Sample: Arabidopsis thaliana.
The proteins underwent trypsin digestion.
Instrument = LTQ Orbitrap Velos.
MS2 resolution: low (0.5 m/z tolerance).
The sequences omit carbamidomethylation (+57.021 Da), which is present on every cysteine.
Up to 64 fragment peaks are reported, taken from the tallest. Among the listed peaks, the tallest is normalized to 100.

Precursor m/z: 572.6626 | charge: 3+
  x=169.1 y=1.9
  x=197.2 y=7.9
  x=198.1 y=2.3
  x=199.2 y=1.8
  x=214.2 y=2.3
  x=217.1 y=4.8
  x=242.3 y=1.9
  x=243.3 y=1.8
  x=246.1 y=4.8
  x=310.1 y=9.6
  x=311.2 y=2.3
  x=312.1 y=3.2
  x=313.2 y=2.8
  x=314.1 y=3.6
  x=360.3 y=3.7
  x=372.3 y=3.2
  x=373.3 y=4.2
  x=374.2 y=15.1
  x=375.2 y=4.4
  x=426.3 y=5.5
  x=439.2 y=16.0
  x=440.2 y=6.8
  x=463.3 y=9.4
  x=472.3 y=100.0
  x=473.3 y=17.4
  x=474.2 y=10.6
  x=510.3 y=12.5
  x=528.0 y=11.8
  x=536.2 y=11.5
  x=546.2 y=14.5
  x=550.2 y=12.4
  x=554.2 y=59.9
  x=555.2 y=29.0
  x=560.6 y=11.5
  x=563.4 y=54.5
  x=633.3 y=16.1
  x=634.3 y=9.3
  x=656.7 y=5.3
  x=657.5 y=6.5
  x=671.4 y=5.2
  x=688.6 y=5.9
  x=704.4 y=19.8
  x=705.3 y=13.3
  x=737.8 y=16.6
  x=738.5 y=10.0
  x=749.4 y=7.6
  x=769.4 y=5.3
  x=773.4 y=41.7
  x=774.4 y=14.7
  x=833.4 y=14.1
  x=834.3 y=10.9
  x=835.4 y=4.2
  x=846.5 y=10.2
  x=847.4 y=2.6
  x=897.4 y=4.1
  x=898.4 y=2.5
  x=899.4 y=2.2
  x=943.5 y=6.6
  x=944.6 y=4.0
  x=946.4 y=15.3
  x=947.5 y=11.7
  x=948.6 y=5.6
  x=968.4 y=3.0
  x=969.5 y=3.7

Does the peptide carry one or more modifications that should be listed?
Negative.

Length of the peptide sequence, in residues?
15 amino acid residues.

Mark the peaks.
214.2 a2+ | 246.1 y2+ | 374.2 y3+ | 463.3 y8-H2O++ | 472.3 y8++ | 550.2 y10++ | 688.6 y12++ | 737.8 y13++ | 749.4 y6+ | 773.4 b7+ | 774.4 b7+ M+1 | 846.5 y7+ | 847.4 y7+ M+1 | 943.5 y8+ | 944.6 y8+ M+1

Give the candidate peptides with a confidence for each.
LKVFEGVPPPYDKVK [0.99]